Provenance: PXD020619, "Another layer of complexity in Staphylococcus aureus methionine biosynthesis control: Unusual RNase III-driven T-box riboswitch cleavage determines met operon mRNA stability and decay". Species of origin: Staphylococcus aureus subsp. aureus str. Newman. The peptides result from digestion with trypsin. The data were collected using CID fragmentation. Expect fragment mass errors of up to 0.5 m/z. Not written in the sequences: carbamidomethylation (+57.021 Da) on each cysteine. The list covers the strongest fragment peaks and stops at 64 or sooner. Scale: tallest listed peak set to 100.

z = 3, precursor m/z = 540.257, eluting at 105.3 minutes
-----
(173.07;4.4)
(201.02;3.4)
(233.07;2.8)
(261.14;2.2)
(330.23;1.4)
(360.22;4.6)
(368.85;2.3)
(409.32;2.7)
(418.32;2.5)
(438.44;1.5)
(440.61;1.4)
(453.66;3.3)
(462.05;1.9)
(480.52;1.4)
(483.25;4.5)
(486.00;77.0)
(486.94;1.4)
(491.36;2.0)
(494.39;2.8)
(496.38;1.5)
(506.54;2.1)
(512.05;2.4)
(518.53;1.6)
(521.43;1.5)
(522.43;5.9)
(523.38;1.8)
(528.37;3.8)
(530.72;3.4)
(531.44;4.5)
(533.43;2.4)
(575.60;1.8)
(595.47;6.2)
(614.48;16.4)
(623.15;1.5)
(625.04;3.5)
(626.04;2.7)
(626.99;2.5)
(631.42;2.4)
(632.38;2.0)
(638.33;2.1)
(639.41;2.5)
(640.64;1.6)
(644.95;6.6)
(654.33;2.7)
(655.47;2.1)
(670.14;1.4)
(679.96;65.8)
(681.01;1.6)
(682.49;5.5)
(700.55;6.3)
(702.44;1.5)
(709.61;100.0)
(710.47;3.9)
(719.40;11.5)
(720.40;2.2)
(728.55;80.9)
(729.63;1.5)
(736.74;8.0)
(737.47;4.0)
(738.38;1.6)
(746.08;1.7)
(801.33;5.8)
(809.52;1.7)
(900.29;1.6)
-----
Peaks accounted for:
233.07	a2
261.14	b2
360.22	y6++
418.32	y3
483.25	y8++
486.00	y12+++
494.39	b8++
533.43	y4
614.48	y10++
654.33	b5
679.96	y11++
719.40	y6
720.40	y6 isotope
728.55	y12++
736.74	b12++
801.33	b6
Putative peptide: YPMFDFVSVDRDK
Match probability: 99%
Modifications: none
Elemental formula: C74H107N17O22S
Cleavages seen: 10 of 12
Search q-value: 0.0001
Protein: Thioredoxin homolog (NWMN_1637, A0A0H3K931)
Location: 44-56
Order not shown by the fragments: F4-D5, R11-D12